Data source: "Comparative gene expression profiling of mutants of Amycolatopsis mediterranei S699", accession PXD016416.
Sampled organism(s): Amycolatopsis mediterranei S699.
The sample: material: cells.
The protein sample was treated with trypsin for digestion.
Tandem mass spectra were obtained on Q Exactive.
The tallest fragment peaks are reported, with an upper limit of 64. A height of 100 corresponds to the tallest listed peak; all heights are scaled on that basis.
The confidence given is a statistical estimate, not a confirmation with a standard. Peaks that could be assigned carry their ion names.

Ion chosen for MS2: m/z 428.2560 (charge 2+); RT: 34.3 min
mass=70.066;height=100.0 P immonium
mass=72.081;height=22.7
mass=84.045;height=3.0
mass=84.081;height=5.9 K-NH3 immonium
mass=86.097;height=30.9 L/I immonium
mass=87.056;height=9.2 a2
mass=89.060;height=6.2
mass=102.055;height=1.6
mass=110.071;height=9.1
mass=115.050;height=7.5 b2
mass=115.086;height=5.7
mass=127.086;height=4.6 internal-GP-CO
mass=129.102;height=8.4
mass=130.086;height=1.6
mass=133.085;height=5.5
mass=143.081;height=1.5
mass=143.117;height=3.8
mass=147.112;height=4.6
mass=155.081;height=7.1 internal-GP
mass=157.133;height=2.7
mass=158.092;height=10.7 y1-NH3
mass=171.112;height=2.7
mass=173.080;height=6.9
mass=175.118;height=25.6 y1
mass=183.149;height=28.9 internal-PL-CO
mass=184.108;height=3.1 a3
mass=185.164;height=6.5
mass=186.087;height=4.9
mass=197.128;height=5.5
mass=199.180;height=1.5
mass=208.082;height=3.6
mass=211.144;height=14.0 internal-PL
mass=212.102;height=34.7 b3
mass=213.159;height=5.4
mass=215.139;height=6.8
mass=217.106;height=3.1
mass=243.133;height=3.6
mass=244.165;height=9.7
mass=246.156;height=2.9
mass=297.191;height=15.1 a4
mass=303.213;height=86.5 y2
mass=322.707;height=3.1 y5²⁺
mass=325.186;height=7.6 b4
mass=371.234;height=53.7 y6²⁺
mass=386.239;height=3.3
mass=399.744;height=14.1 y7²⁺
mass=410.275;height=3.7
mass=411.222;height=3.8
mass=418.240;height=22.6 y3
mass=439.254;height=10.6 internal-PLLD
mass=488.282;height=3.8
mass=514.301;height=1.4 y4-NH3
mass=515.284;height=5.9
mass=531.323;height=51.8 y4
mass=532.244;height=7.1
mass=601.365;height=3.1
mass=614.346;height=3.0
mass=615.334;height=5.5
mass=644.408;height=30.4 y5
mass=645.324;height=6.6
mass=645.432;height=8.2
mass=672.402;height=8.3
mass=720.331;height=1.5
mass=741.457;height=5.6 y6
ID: GGPLLDKR
Probability: 0.99
Modified residues: none | Calculated mass: 854.4974 Da | Species: Amycolatopsis mediterranei | Peptide ends: one end was not made by the enzyme | Residues whose order the peaks leave open: none